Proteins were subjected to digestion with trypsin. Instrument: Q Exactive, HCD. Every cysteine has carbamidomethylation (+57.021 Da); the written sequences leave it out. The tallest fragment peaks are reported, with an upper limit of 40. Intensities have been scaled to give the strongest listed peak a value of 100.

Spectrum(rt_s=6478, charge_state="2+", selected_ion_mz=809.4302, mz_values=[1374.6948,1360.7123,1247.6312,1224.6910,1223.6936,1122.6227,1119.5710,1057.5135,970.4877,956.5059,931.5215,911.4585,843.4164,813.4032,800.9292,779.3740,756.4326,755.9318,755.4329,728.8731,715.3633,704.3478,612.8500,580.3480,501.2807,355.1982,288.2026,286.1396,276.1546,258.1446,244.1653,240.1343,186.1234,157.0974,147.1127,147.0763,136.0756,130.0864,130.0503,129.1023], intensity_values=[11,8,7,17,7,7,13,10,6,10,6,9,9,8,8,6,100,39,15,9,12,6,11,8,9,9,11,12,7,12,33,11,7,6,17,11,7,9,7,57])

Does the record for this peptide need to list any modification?
No, there is none to report.

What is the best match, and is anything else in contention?
1. KELQYLQGAVDEPK | 99%

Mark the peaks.
y1-H2O+ at 129.1023; y1-NH3+ at 130.0864; Y immonium at 136.0756; y1+ at 147.1127; b2-H2O+ at 240.1343; y2+ at 244.1653; b2+ at 258.1446; internal-AVD at 286.1396; y3-H2O+ at 355.1982; y7+ at 715.3633; y8+ at 843.4164; y9+ at 956.5059; y10+ at 1119.5710; y11+ at 1247.6312; y12+ at 1360.7123; b12+ at 1374.6948

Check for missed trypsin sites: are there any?
Yes, 1; the enzyme did not cut after K1.

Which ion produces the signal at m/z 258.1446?
mz=258.1446; ion=b2+; description=the first 2 residues (KE), charge 1+

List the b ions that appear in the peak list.
b2 and b12.

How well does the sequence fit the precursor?
The computed m/z is 809.4278; the error is therefore +3.0 ppm.